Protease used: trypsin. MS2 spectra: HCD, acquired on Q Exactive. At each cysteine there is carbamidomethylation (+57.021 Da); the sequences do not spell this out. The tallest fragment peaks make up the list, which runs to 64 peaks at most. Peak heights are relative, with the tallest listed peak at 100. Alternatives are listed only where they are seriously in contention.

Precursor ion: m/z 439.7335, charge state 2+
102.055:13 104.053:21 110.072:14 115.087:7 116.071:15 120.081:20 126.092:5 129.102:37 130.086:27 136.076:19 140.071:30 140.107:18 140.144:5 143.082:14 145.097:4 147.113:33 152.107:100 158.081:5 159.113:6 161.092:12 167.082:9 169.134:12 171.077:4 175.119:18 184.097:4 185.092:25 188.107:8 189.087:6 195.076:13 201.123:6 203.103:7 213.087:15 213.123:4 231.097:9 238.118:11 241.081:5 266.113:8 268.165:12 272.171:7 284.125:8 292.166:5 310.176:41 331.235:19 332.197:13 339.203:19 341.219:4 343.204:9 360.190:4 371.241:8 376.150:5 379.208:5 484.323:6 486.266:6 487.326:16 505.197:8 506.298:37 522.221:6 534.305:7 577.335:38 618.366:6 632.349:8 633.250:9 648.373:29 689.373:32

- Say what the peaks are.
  [(147.11, "y1 +K"), (310.18, "y2 +Y"), (506.30, "y3 +K[+68.0262]"), (577.34, "y4 +A"), (648.37, "y5 +A"), (231.10, "b2 +ET"), (129.10, "y1-H2O"), (130.09, "y1-NH3"), (292.17, "y2-H2O"), (213.09, "b2-H2O"), (284.13, "b3-H2O"), (102.06, "a1"), (203.10, "a2"), (339.20, "internal AAK[+68.0262]"), (136.08, "imm. Y")]

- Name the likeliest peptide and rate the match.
  ETAAK[+68.0262]YK - near certain

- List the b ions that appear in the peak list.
  b2.